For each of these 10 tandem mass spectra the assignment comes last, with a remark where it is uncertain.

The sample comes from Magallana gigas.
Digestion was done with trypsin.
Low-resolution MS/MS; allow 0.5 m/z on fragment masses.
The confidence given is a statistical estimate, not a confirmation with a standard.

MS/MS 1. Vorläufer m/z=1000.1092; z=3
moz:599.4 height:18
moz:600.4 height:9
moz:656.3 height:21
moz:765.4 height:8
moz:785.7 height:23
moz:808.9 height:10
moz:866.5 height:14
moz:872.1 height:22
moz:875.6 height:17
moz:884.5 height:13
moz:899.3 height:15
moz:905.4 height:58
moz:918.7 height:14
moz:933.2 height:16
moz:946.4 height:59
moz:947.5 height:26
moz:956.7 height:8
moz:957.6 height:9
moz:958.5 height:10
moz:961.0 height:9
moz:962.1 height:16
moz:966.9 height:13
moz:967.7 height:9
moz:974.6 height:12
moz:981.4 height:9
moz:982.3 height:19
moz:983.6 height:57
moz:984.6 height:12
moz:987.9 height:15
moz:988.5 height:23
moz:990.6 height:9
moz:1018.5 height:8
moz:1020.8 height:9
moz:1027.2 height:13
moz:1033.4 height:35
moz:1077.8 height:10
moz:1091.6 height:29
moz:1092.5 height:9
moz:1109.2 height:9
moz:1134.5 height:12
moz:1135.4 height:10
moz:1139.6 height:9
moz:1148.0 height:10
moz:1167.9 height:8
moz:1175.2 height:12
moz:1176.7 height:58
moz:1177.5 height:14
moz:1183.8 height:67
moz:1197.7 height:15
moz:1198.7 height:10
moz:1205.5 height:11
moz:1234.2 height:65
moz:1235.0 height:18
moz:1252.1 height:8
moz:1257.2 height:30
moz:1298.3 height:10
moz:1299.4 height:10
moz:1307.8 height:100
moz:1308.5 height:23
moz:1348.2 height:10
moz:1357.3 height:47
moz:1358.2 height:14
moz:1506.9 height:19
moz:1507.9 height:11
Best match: GIEGEFPDIKYPAESC[Carbamidomethyl]ATSPDDTN[Deamidated]NNR [long shot, 30%] / GIEGEFPDIKYPAESC[Carbamidomethyl]ATSPDDTNN[Deamidated]NR [long shot, 30%] / GIEGEFPDIKYPAESC[Carbamidomethyl]ATSPDDTNNN[Deamidated]R [long shot, 25%]
Protein: BTB and MATH domain-containing protein 38 (CGI_10024555, K1R8J7)
What each peak is under the best match: b17++ at 933.2 | y8+ at 946.4 | y8+ M+1 at 947.5 | b9+ at 958.5 | b18-H2O++ at 974.6 | y26+++ at 981.4 | b18++ at 983.6 | y18++ at 1020.8 | b19++ at 1027.2 | y9+ at 1033.4 | y19++ at 1077.8 | y10+ at 1134.5 | y10+ M+1 at 1135.4 | y21++ at 1183.8 | y11+ at 1205.5 | y22++ at 1257.2

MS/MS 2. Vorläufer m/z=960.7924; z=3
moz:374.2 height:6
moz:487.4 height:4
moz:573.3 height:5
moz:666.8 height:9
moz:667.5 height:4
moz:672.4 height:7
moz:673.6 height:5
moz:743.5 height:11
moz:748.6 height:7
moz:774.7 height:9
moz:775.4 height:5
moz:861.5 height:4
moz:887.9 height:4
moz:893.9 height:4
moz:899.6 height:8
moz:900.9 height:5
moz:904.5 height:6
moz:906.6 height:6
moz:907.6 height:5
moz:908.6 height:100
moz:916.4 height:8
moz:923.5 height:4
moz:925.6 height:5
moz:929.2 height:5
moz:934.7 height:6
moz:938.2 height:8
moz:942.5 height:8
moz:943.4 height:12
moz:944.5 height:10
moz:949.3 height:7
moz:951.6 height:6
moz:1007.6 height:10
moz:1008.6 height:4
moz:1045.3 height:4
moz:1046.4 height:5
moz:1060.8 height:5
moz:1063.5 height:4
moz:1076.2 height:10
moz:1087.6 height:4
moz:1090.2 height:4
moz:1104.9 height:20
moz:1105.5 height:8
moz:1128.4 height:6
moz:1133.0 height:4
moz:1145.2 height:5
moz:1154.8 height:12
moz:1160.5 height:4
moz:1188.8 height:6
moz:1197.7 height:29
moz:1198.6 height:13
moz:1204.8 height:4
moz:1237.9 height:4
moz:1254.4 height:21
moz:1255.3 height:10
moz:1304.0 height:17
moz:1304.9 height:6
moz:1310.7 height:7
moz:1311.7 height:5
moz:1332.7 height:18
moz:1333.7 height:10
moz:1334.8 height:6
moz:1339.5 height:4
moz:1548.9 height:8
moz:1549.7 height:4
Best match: NC[Carbamidomethyl]VIWGN[Deamidated]HSSTQYPDLTYAVVNVGGK [toss-up, 55%] / NC[Carbamidomethyl]VIWGNHSSTQ[Deamidated]YPDLTYAVVNVGGK [toss-up, 40%]
Protein: Malate dehydrogenase (CGI_10015642, K1PU26)
What each peak is under the best match: b3+ at 374.2 | b4+ at 487.4 | y6+ at 573.3 | y13++ at 666.8 | y7+ at 672.4 | y8+ at 743.5 | y14++ at 748.6 | b13++ at 774.7 | y10+ at 1007.6 | y10+ M+1 at 1008.6 | y20++ at 1076.2 | y21++ or b19++ at 1104.9 | b20++ at 1154.8 | y22++ at 1197.7 | y23++ at 1254.4 | y24++ at 1304.0 | b23++ at 1310.7 | y13+ at 1332.7 | y13+ M+1 at 1333.7 | b13+ at 1548.9 | b13+ M+1 at 1549.7

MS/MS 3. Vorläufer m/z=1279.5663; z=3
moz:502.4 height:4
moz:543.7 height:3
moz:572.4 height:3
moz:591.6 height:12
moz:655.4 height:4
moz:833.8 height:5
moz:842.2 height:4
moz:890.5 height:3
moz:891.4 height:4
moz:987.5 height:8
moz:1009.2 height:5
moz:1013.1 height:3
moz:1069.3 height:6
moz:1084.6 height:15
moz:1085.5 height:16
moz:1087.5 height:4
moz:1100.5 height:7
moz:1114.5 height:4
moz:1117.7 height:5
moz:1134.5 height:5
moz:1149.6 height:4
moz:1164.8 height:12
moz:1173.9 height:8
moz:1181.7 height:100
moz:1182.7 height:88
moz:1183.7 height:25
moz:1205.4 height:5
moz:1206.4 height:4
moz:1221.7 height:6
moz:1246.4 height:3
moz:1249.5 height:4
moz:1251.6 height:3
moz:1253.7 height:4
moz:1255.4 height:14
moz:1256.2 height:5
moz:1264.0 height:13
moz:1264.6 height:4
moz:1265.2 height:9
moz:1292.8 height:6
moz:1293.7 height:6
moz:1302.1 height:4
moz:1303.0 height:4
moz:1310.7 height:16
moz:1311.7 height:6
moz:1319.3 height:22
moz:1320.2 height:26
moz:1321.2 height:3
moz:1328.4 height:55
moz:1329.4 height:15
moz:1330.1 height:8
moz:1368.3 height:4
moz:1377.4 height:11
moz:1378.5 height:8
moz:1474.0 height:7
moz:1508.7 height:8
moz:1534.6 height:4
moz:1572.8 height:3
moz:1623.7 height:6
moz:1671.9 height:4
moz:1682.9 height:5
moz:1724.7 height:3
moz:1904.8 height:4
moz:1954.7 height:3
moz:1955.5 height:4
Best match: SSHESNQGEEYEMDTDINSPLYQPPPPVTSTGSNK at M+1 [toss-up, 50%] / SSHESNQGEEYEMDTDINSPLYQ[Deamidated]PPPPVTSTGSNK [long shot, 25%] / SSHESNQGEEYEMDTDIN[Deamidated]SPLYQPPPPVTSTGSNK [long shot, 10%]
What each peak is under the best match: y12++ at 591.6 | y13++ at 655.4 | y16++ at 842.2 | y9+ at 890.5 | y10+ at 987.5 | y11+ at 1084.6 | b10+ at 1085.5 | y22++ at 1164.8 | y12+ at 1181.7 | b22-H2O++ at 1255.4 | b22++ at 1264.0 | y13-NH3+ at 1292.8 | b23-H2O++ at 1319.3 | b23++ at 1328.4 | b13+ at 1508.7 | b14+ at 1623.7 | y16+ at 1682.9 | b15+ at 1724.7

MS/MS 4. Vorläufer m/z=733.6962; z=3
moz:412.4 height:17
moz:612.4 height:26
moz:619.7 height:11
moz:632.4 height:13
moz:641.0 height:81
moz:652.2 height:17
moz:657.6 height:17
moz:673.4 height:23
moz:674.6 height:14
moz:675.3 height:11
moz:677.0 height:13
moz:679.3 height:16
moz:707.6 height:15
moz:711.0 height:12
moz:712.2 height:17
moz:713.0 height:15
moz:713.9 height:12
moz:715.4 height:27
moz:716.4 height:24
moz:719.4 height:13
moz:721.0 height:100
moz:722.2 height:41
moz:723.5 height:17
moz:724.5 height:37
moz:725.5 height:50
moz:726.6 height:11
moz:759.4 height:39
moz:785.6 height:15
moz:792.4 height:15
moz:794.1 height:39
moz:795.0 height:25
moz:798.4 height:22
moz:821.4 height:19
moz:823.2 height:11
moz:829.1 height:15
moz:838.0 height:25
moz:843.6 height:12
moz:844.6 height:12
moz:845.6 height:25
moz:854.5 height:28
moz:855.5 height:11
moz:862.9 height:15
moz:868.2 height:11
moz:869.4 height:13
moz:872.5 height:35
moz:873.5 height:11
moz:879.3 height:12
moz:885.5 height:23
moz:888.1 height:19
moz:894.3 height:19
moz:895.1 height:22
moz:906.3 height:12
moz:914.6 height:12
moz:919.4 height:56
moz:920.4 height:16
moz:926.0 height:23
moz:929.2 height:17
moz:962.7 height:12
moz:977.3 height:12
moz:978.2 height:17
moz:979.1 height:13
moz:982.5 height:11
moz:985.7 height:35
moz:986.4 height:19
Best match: DIC[Carbamidomethyl]KLEC[Carbamidomethyl]PSNQQ[Deamidated]LSLPAPK [very likely, 85%] / DIC[Carbamidomethyl]KLEC[Carbamidomethyl]PSNQ[Deamidated]QLSLPAPK [long shot, 10%]
What each peak is under the best match: y4+ at 412.4 | y6+ at 612.4 | y12++ at 641.0 | b11++ at 673.4 | y13++ at 721.0 | y7+ at 725.5 | y7+ M+1 at 726.6 | b6+ at 759.4 | y14++ or b13-H2O++ at 785.6 | b13++ at 794.1 | b14++ at 838.0 | y8+ at 854.5 | y8+ M+1 at 855.5 | y16++ at 906.3 | b7+ at 919.4 | b7+ M+1 at 920.4 | y9+ at 982.5 | y17++ at 985.7

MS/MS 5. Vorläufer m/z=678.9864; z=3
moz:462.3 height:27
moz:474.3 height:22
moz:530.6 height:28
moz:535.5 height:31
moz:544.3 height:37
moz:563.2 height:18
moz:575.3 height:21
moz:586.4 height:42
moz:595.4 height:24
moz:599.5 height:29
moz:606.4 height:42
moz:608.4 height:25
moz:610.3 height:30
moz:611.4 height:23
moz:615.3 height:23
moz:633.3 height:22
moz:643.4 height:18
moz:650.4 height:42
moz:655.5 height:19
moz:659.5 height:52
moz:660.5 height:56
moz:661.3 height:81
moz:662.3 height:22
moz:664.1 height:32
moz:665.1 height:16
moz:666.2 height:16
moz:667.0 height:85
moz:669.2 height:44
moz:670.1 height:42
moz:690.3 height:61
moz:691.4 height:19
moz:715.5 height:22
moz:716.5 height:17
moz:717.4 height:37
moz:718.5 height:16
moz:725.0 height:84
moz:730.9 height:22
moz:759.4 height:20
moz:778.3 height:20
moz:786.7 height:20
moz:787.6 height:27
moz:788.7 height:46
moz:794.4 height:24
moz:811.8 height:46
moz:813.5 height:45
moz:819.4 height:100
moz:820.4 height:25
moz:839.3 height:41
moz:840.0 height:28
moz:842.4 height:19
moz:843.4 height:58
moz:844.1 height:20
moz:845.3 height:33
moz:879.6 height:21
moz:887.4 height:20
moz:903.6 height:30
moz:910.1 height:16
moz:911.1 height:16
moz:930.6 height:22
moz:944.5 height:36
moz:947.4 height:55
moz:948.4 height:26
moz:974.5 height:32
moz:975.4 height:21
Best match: DLQTQMQELQEDLDAEK at M+1 [near certain, 99%]
Protein: Myosin heavy chain, non-muscle (CGI_10008717, K1QXX7)
What each peak is: y4+ at 462.3 | y8++ at 474.3 | b9++ at 544.3 | y5+ at 575.3 | b5+ at 586.4 | y10++ at 595.4 | b10++ at 608.4 | y11++ at 659.5 | y6+ at 690.3 | y6+ M+1 at 691.4 | b6+ at 717.4 | b6+ M+1 at 718.5 | y12++ at 725.0 | y13++ at 788.7 | y7+ at 819.4 | y7+ M+1 at 820.4 | y14++ at 839.3 | b7+ at 845.3 | y15++ at 903.6 | b16++ at 944.5 | y8+ at 947.4 | y8+ M+1 at 948.4 | b8+ at 974.5 | b8+ M+1 at 975.4

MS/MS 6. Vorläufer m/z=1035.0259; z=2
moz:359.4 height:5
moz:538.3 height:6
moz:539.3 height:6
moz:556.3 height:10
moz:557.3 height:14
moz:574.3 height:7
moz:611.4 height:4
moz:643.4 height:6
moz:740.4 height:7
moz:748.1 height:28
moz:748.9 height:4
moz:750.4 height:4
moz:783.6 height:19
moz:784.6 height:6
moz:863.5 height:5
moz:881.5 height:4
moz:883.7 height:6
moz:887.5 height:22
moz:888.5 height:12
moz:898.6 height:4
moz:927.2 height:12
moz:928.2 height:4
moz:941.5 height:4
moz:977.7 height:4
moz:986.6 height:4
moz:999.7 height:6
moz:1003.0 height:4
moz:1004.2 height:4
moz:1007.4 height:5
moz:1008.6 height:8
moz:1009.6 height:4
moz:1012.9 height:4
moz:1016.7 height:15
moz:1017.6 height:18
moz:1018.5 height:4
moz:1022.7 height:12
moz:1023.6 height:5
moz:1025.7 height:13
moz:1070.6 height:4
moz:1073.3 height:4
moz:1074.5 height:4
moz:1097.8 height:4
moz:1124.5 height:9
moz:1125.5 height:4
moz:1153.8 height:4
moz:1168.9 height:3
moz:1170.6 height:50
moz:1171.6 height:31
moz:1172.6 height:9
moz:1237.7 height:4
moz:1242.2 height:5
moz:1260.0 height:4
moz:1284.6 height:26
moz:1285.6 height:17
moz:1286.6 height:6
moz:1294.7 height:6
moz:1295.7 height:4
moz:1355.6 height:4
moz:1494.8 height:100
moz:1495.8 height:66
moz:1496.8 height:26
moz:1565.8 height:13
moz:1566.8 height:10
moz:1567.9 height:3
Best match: NTSSLAPINPSVFEHDLAR at M+1 [near certain, 99%]
What each peak is: y3+ at 359.4 | b6-H2O+ at 556.3 | b6-NH3+ at 557.3 | b6+ at 574.3 | y5+ at 611.4 | a7+ at 643.4 | y6+ at 740.4 | y13++ at 748.1 | y14++ at 783.6 | b9-NH3+ at 881.5 | y7+ at 887.5 | y7+ M+1 at 888.5 | b9+ at 898.6 | y17++ at 927.2 | y8+ at 986.6 | p-H2O++ at 1025.7 | y10+ at 1170.6 | y10+ M+1 at 1171.6 | y11+ at 1284.6 | y11+ M+1 at 1285.6 | y13+ at 1494.8 | y13+ M+1 at 1495.8 | y14+ at 1565.8 | y14+ M+1 at 1566.8

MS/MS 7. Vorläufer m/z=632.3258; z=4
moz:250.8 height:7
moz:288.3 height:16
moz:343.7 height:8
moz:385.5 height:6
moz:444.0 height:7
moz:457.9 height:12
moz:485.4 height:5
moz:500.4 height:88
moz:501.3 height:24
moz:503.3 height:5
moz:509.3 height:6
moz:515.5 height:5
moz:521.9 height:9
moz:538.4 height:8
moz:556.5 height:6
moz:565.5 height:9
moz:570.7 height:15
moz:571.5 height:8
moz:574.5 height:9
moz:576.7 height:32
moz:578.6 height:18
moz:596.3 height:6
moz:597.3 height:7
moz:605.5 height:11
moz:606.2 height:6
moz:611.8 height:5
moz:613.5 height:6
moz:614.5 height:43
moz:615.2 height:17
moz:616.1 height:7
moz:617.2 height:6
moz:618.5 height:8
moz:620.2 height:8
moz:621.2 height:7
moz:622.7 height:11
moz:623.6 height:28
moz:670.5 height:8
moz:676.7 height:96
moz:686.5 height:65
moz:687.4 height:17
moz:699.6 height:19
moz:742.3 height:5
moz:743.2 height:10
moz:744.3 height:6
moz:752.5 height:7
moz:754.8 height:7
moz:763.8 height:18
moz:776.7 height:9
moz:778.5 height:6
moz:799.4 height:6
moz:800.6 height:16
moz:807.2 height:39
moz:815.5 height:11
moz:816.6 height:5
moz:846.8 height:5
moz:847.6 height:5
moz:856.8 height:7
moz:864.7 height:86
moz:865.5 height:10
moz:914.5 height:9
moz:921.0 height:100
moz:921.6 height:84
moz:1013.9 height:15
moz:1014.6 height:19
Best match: IRDEN[Deamidated]GEVSQELLDKIWPDLR [likely, 70%] / IR[Deamidated]DENGEVSQELLDKIWPDLR [long shot, 5%]
What each peak is under the best match: y4++ at 250.8 | y2+ at 288.3 | b8++ at 457.9 | y4+ at 500.4 | y8++ at 521.9 | b10++ at 565.5 | b15+++ at 576.7 | y9++ at 578.6 | y15+++ or b16+++ at 614.5 | b17+++ at 676.7 | y5+ at 686.5 | y5+ M+1 at 687.4 | y11++ at 699.6 | b13++ at 743.2 | y12++ at 763.8 | b14++ at 800.6 | y13++ at 807.2 | b7+ at 815.5 | b7+ M+1 at 816.6 | y14++ at 856.8 | b15++ at 864.7 | b8+ at 914.5 | b16++ or y15++ at 921.0 | b17++ at 1013.9

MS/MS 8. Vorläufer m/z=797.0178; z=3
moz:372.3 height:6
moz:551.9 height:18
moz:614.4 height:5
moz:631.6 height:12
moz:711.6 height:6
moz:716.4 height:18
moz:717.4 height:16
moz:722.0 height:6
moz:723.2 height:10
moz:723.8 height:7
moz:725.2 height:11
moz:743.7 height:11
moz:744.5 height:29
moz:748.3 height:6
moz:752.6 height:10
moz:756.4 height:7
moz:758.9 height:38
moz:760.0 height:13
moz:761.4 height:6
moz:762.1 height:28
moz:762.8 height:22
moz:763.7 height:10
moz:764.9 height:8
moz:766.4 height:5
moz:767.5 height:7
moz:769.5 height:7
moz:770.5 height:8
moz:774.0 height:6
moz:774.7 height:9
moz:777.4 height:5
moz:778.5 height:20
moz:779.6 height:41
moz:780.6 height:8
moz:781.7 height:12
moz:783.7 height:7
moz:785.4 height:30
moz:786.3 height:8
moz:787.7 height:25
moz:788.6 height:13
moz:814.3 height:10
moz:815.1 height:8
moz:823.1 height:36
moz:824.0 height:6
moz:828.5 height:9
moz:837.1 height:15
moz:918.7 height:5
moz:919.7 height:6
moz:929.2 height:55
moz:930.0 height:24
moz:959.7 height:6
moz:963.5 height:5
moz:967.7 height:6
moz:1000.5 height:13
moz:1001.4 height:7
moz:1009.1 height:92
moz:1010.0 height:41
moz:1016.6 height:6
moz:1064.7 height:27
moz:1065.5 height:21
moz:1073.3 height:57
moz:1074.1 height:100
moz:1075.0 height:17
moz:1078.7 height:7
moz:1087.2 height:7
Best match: NKEC[Carbamidomethyl]PDQWLDRDDTC[Carbamidomethyl]PNPK at M+1 [very likely, 95%]
What each peak is: b3+ at 372.3 | y9++ at 551.9 | y6+ at 716.4 | b11++ at 722.0 | y12++ or y18+++ at 758.9 | b12++ at 779.6 | y13++ at 823.1 | b13++ at 837.1 | y15++ at 929.2 | y16++ at 1009.1 | y17++ or b17++ at 1073.3

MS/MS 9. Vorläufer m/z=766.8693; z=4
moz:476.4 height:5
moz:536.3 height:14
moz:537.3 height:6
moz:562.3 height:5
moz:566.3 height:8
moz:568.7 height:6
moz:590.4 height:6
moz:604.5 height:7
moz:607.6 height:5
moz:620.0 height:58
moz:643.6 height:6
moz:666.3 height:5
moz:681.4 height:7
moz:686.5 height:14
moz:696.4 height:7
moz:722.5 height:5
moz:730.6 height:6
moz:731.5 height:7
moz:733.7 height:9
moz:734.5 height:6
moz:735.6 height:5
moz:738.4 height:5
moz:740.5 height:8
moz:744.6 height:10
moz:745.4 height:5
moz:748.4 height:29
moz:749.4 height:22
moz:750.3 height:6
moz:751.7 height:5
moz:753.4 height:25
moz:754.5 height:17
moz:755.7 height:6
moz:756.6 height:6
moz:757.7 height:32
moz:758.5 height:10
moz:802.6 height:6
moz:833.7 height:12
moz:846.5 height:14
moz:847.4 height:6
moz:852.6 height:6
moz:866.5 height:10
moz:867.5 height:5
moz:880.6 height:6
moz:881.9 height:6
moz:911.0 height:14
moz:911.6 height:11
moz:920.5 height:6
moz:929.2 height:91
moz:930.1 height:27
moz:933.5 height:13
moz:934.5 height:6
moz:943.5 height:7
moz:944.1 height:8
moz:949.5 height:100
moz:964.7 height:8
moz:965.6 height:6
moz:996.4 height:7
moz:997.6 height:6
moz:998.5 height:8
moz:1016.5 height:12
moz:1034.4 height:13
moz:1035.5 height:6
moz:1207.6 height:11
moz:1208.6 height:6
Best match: AFDSYRGPELAPGVHVQSDKDIDNYNR at M+1 [very likely, 95%]
What each peak is: y4+ at 566.3 | y16+++ at 620.0 | b6+ at 740.5 | b21+++ at 757.7 | y13++ at 802.6 | b23+++ at 833.7 | a8+ at 866.5 | y15++ at 880.6 | y24+++ at 911.0 | y16++ at 929.2 | y25+++ at 949.5 | y26+++ at 998.5 | b11+ at 1207.6 | b11+ M+1 at 1208.6

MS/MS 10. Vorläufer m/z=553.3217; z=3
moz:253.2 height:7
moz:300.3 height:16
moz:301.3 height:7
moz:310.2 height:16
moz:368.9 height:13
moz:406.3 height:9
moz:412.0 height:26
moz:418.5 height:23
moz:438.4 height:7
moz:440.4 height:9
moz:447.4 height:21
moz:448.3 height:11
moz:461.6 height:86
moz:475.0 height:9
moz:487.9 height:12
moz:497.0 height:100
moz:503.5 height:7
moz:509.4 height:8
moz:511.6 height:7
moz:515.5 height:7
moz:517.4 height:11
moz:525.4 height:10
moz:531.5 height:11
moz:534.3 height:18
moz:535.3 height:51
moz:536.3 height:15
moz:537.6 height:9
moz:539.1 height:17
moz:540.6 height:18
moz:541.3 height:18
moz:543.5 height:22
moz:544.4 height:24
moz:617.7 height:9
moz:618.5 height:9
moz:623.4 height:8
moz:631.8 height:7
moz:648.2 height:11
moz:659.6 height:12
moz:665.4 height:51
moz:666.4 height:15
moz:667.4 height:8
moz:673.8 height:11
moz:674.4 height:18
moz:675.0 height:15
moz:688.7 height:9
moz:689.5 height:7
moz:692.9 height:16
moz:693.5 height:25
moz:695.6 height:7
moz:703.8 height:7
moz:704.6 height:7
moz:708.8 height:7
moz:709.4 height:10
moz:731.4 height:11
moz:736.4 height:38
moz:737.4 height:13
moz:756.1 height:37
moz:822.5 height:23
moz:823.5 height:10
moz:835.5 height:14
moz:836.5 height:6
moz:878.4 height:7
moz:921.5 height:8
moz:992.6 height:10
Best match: IHPFTLLVALNQYK at M+1 [near certain, 99%]
What each peak is: y2+ at 310.2 | y6++ at 368.9 | b7++ at 412.0 | y7++ at 418.5 | y3+ at 438.4 | b8++ at 461.6 | y8++ at 475.0 | b9-H2O++ at 487.9 | b9++ at 497.0 | y9++ at 531.5 | b10-H2O++ at 544.4 | y5+ at 665.4 | y5+ M+1 at 666.4 | b12++ at 674.4 | y12++ at 703.8 | b6+ at 709.4 | y6+ at 736.4 | y6+ M+1 at 737.4 | b13++ at 756.1 | b7+ at 822.5 | b7+ M+1 at 823.5 | y7+ at 835.5 | y7+ M+1 at 836.5 | b8+ at 921.5 | b9+ at 992.6